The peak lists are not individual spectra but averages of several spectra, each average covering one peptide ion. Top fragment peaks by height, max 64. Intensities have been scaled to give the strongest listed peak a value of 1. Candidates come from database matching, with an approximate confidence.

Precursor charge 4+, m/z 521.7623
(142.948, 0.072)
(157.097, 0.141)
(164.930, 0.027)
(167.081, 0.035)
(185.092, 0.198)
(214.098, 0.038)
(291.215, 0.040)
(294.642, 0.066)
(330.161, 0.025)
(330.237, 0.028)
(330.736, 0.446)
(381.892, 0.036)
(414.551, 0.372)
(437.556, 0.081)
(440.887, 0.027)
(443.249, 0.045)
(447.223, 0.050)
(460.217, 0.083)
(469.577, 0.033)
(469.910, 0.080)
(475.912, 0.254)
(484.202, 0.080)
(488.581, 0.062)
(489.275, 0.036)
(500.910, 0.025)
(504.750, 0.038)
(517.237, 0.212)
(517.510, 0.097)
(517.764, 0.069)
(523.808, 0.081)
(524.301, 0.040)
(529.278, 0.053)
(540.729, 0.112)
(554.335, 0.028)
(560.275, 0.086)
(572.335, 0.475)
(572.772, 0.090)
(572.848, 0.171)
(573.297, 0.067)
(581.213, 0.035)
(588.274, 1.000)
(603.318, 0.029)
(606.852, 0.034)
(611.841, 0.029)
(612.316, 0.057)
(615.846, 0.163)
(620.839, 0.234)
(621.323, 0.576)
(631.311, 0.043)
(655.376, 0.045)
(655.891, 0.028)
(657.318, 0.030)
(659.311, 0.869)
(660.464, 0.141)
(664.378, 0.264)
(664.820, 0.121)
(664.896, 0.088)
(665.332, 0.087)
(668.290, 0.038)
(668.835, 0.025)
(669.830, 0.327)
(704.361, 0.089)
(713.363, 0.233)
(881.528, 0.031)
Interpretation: [iTRAQ4plex]-AEDGAAPSPSSET[Phospho]PK[iTRAQ4plex]K[iTRAQ4plex]
Confidence in the match: leaning, 80%
Close rivals: [iTRAQ4plex]-AEDGAAPSPSS[Phospho]ETPK[iTRAQ4plex]K[iTRAQ4plex] (doubtful, 15%)
The peaks do not settle the modification site.
Source protein: Myristoylated alanine-rich C-kinase substrate (Marcks, P26645)
What each peak is under the best match:
(142.948, 0.072) unknown
(157.097, 0.141) int(PS-CO)
(164.930, 0.027) unknown
(167.081, 0.035) int(PS-H2O)
(185.092, 0.198) int(PS)
(214.098, 0.038) unknown
(291.215, 0.040) y1
(294.642, 0.066) unknown
(330.161, 0.025) unknown
(330.237, 0.028) unknown
(330.736, 0.446) y3 2+
(381.892, 0.036) unknown
(414.551, 0.372) y8 3+
(437.556, 0.081) unknown
(440.887, 0.027) unknown
(443.249, 0.045) unknown
(447.223, 0.050) unknown
(460.217, 0.083) b3
(469.577, 0.033) unknown
(469.910, 0.080) unknown
(475.912, 0.254) y10 3+
(484.202, 0.080) unknown
(488.581, 0.062) unknown
(489.275, 0.036) unknown
(500.910, 0.025) unknown
(504.750, 0.038) unknown
(517.237, 0.212) b4
(517.510, 0.097) parent-NH3 4+
(517.764, 0.069) parent-NH3 4+ 13C
(523.808, 0.081) y7-H3PO4 2+
(524.301, 0.040) y7-H3PO4 2+ 13C
(529.278, 0.053) y6 2+
(540.729, 0.112) unknown
(554.335, 0.028) unknown
(560.275, 0.086) a5
(572.335, 0.475) y8-H3PO4 2+
(572.772, 0.090) unknown
(572.848, 0.171) unknown
(573.297, 0.067) unknown
(581.213, 0.035) unknown
(588.274, 1.000) b5
(603.318, 0.029) unknown
(606.852, 0.034) unknown
(611.841, 0.029) unknown
(612.316, 0.057) y8-H2O 2+
(615.846, 0.163) y9-H3PO4 2+
(620.839, 0.234) unknown
(621.323, 0.576) y8 2+
(631.311, 0.043) a6
(655.376, 0.045) unknown
(655.891, 0.028) unknown
(657.318, 0.030) unknown
(659.311, 0.869) b6
(660.464, 0.141) y3
(664.378, 0.264) y10-H3PO4 2+
(664.820, 0.121) unknown
(664.896, 0.088) unknown
(665.332, 0.087) unknown
(668.290, 0.038) unknown
(668.835, 0.025) unknown
(669.830, 0.327) unknown
(704.361, 0.089) y10-H2O 2+
(713.363, 0.233) y10 2+
(881.528, 0.031) unknown

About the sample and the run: Sample from Mus musculus. Dissociation method: HCD.